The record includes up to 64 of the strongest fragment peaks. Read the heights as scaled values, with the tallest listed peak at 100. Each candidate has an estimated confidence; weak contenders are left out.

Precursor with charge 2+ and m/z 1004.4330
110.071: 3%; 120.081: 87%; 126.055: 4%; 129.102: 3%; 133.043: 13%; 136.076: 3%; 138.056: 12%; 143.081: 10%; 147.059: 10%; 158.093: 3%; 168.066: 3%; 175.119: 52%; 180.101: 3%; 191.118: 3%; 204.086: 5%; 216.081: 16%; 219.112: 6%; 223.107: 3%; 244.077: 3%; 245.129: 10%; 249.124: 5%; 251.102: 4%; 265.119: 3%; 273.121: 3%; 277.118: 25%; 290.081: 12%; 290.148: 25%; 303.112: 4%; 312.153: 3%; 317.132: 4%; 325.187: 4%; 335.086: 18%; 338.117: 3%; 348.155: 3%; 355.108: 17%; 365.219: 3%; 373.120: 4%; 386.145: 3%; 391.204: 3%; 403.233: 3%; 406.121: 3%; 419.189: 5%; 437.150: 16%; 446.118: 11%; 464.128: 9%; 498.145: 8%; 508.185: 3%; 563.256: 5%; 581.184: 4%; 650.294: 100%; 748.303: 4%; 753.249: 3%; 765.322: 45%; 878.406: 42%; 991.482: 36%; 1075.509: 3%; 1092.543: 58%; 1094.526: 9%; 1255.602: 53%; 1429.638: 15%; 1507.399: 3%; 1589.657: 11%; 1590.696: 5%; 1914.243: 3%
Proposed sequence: [+43.0058]-AAFEC[+57.0215]MYTLLDSC[+57.0215]LDR [firm]
Calculated mass: 2006.8536 Da
Protein's organism: Homo sapiens
Neutral mass: 2006.851 Da
Ions assigned:
mz,ion
120.081,imm. F
133.043,imm. C(cam)
136.076,imm. Y
158.093,a2
175.119,y1
191.118,int(AF-CO)
219.112,int(AF)
249.124,int(FE-CO)
265.119,int(YT)
273.121,y2-NH3
277.118,int(FE)
290.081,int(EC[+57.0215])
290.148,y2
348.155,int(AFE)
403.233,y3
437.150,int(FEC[+57.0215])
508.185,int(AFEC[+57.0215])
563.256,y4
650.294,y5
748.303,y6-NH3
765.322,y6
878.406,y7
991.482,y8
1075.509,y9-NH3
1092.543,y9
1255.602,y10

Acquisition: The sample comes from Homo sapiens. The sample: material: ejaculated spermatozoa. Protease for the digest: trypsin. Fragmentation mode: HCD.